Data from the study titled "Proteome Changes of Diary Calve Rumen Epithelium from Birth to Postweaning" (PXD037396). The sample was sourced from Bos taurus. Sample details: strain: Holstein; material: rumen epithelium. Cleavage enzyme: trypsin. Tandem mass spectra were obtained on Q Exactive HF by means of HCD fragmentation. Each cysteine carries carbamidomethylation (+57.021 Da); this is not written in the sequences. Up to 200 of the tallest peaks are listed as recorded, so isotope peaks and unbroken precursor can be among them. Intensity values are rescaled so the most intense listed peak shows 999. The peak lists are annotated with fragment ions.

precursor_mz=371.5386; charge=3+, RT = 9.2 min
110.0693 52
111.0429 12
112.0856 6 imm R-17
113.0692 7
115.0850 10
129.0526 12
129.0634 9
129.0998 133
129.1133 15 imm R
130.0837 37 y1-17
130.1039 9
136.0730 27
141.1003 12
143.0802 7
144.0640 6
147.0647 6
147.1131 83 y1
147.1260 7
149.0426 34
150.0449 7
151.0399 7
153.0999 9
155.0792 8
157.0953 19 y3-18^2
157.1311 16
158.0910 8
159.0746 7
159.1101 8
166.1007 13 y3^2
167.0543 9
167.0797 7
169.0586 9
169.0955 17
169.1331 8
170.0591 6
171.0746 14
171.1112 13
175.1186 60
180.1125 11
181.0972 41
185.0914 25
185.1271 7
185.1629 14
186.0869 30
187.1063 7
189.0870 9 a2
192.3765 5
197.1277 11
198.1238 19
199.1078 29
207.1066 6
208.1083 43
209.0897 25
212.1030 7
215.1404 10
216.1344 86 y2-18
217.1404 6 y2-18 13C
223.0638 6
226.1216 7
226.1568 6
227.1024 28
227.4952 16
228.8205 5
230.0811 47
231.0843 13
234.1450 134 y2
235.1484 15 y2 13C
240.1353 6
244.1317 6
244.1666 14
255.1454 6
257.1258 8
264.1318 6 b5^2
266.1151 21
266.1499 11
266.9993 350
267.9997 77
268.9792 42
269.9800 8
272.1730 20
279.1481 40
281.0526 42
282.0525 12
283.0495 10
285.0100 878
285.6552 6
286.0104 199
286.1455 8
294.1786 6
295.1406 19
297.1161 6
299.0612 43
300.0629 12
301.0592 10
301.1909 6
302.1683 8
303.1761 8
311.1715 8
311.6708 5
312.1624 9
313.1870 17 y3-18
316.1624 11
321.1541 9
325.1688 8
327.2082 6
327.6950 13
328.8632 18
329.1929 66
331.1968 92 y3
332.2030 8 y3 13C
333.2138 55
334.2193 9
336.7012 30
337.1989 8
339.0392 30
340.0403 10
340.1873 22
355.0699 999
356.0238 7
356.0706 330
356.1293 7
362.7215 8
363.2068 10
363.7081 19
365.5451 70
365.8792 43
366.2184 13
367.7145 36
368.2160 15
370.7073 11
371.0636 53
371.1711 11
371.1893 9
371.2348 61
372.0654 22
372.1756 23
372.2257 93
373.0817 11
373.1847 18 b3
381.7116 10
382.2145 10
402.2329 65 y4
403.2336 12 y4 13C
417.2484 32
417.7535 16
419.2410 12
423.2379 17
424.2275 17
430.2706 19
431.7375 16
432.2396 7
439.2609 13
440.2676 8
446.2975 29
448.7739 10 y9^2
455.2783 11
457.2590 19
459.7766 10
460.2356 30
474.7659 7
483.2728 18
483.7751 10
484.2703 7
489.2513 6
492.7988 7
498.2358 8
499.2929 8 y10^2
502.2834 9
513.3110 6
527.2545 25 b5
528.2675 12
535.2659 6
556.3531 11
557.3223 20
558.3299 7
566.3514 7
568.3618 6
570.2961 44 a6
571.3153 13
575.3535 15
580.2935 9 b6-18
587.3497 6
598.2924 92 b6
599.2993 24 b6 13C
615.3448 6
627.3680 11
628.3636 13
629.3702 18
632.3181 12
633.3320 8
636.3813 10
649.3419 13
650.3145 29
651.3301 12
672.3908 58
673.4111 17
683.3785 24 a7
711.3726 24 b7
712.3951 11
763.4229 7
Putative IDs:
  DTRPGAIAPSK, probability 90%
PTMs: none
Bond coverage: 9 of 10
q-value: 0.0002
Observed mass: 1111.594 Da